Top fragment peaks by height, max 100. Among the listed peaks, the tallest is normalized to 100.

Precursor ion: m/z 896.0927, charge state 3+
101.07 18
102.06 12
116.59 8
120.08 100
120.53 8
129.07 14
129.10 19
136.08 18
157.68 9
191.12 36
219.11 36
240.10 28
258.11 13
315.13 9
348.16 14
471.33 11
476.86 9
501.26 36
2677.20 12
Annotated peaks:
* 501.26 = y5
* 219.11 = b2 +FA
* 348.16 = b3 +E
* 129.10 = y1-H2O
* 191.12 = a2
* 240.10 = internal-EQ-H2O
* 258.11 = internal-EQ
* 315.13 = internal-QAD
* 101.07 = imm Q
* 102.06 = imm E
* 120.08 = imm F
* 136.08 = imm Y
Likeliest peptide: FAEQADAFGNTVYEQADSLKPAADK (toss-up)
Neutral mass: 2685.256 Da

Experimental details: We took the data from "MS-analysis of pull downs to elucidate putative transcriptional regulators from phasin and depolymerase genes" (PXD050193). Species of origin: Cupriavidus necator H16. Cleaved with trypsin. Which instrument? Q Exactive HF. Note that fragments of known charge are reported as if singly charged.